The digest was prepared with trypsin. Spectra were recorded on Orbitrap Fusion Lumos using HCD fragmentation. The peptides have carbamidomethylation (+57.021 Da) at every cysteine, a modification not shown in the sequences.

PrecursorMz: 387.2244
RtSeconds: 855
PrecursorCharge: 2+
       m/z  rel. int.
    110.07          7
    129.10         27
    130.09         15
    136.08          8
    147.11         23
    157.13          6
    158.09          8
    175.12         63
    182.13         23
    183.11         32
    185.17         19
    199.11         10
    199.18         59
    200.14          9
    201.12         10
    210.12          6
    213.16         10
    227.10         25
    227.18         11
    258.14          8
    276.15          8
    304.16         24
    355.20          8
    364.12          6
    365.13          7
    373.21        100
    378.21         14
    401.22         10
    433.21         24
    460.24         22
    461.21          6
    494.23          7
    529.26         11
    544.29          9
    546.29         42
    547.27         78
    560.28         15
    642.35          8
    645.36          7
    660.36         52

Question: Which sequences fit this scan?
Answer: ILSSPEK
Probability: 99%
Other possibilities: none found

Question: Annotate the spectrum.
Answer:
129.10,y1-18
130.09,y1-17
147.11,y1
183.11,internal-LS-18
199.11,internal-PE-28
199.18,a2
201.12,internal-LS
227.10,internal-PE
227.18,b2
258.14,y2-18
276.15,y2
355.20,y3-18
373.21,y3
460.24,y4
529.26,y5-18
547.27,y5
642.35,y6-18
660.36,y6

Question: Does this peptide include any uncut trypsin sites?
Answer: No.

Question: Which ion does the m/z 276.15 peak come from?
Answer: The identity of the m/z 276.15 peak is y2: the last 2 residues (EK), charge 1+.